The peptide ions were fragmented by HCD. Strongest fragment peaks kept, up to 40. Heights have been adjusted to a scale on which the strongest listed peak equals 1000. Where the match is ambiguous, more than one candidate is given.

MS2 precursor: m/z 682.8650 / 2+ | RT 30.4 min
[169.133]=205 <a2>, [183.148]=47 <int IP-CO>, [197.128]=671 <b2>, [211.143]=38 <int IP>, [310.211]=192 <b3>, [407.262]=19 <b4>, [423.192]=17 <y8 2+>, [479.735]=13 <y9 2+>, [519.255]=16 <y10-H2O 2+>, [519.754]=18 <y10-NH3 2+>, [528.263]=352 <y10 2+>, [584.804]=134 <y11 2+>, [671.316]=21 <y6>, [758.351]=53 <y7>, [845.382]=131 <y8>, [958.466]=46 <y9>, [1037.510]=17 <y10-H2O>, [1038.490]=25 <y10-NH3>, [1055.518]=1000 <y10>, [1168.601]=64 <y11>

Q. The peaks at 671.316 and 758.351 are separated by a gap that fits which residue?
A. The gap amounts to 87.035; the matching residue is serine (S) at residue mass 87.032.

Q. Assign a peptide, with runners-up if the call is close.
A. PVIPISSSNHSAR
Probability correct: 99%
Also possible: none